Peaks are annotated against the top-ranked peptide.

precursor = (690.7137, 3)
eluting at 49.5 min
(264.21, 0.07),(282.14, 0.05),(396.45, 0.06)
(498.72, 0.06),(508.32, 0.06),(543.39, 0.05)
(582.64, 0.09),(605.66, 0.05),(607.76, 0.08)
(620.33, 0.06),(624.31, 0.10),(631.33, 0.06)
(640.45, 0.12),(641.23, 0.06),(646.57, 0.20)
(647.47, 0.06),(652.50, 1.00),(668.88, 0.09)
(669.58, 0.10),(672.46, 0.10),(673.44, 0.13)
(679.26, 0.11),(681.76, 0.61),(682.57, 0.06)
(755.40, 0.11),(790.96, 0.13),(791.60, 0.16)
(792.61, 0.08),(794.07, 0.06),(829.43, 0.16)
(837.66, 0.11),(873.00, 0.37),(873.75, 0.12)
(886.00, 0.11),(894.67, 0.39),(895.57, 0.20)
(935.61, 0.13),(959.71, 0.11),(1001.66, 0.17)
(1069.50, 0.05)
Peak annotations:
m/z 282.14: y2
m/z 508.32: y4
m/z 791.60: y7
m/z 1001.66: y9
m/z 668.88: y12 2+
m/z 794.07: y14 2+
m/z 829.43: y15 2+
m/z 873.00: y16 2+
m/z 582.64: y16 3+
m/z 620.33: y17 3+
m/z 652.50: y18 3+
m/z 935.61: b9
m/z 1069.50: b10
m/z 894.67: b17 2+
m/z 959.71: b18 2+
m/z 264.21: y2-H2O
m/z 886.00: b17-H2O 2+
m/z 640.45: b12 2+ or b18 3+
m/z 792.61: y7 isotope
Interpretation: DPLSANHSLK[Label:13C(6)]PLPSVPEEK[Label:13C(6)] (prob. 99%)
Modifications: a heavy SILAC label on K10 and a heavy SILAC label on K19
Molecular formula: C79[13C]12H148N24O30
Calculated monoisotopic mass: 2069.1196 Da
Matched intensity: 56%
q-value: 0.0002
Organism: Mus musculus
Precursor neutral mass: 2069.119 Da
Order not fixed by the main ion series: N6-H7, S8-L9, P11-L12, P13-V15, P16-E17

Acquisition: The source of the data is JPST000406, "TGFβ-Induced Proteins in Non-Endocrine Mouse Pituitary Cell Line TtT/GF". Taxonomy: Mus musculus. The sample: strain: TtT/GF; material: cultured cells; silac mix: vehicle (light) and SB431542 TGFβ receptor I inhibitor (heavy); fraction: fraction 9. Digestion of the proteins employed trypsin. Instrument used: LTQ Orbitrap. Fragment m/z values are accurate only to about 0.5.